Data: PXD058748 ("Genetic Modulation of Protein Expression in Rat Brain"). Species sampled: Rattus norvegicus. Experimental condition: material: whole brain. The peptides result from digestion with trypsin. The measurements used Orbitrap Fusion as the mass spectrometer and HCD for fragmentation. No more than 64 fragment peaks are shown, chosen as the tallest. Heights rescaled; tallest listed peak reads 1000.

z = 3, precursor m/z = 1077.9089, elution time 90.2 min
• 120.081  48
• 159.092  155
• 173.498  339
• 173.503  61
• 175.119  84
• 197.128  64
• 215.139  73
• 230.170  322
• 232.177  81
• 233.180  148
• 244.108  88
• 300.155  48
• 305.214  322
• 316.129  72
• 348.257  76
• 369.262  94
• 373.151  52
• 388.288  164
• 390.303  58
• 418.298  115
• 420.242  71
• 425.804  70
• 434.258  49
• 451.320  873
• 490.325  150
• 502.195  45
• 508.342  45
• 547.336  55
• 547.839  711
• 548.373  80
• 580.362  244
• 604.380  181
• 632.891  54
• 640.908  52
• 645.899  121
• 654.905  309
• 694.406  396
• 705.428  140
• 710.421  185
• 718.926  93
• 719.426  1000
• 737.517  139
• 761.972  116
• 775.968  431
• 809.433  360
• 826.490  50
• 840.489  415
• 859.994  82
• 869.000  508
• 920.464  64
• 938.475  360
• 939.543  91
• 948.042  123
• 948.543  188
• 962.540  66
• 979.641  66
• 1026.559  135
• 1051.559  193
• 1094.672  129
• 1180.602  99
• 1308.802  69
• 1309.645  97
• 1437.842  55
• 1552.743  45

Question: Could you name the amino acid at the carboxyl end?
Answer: Lysine (K).

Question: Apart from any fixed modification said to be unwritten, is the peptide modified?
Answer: Yes (a TMTpro tag on the N-terminus, a TMTpro tag on K1 and a TMTpro tag on K19).

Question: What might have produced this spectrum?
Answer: [TMTpro]-K[TMTpro]IEDLTELEGWEELEDNEK[TMTpro]
Confidence: firm

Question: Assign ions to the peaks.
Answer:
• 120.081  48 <unassigned>
• 159.092  155 <W immonium>
• 173.498  339 <unassigned>
• 173.503  61 <unassigned>
• 175.119  84 <unassigned>
• 197.128  64 <int(LT-H2O)>
• 215.139  73 <int(LT)>
• 230.170  322 <unassigned>
• 232.177  81 <unassigned>
• 233.180  148 <unassigned>
• 244.108  88 <int(GW)>
• 300.155  48 <int(LEG)>
• 305.214  322 <tag ion>
• 316.129  72 <int(WE)>
• 348.257  76 <unassigned>
• 369.262  94 <b1^2+>
• 373.151  52 <int(EGW)>
• 388.288  164 <unassigned>
• 390.303  58 <unassigned>
• 418.298  115 <unassigned>
• 420.242  71 <unassigned>
• 425.804  70 <b2^2+>
• 434.258  49 <unassigned>
• 451.320  873 <y1>
• 490.325  150 <b3^2+>
• 502.195  45 <int(EGWE)>
• 508.342  45 <unassigned>
• 547.336  55 <unassigned>
• 547.839  711 <b4^2+>
• 548.373  80 <unassigned>
• 580.362  244 <y2>
• 604.380  181 <b5^2+>
• 632.891  54 <unassigned>
• 640.908  52 <unassigned>
• 645.899  121 <b6-H2O^2+>
• 654.905  309 <b6^2+>
• 694.406  396 <y3>
• 705.428  140 <unassigned>
• 710.421  185 <b7-H2O^2+>
• 718.926  93 <unassigned>
• 719.426  1000 <b7^2+>
• 737.517  139 <b1>
• 761.972  116 <unassigned>
• 775.968  431 <b8^2+>
• 809.433  360 <y4>
• 826.490  50 <unassigned>
• 840.489  415 <b9^2+>
• 859.994  82 <b10-H2O^2+>
• 869.000  508 <b10^2+>
• 920.464  64 <y5-H2O>
• 938.475  360 <y5>
• 939.543  91 <unassigned>
• 948.042  123 <unassigned>
• 948.543  188 <unassigned>
• 962.540  66 <unassigned>
• 979.641  66 <b3>
• 1026.559  135 <b12^2+>
• 1051.559  193 <y6>
• 1094.672  129 <b4>
• 1180.602  99 <y7>
• 1308.802  69 <b6>
• 1309.645  97 <y8>
• 1437.842  55 <b7>
• 1552.743  45 <y10>

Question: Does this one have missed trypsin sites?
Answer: Yes: after K1 (1 in all).

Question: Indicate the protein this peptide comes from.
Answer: DNA ligase (Lig3, A6HHE1), residues 157 to 175; it is shared, with other genes numbering 1.

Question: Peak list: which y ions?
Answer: y1, y2, y3, y4, y5, y6, y7, y8 and y10.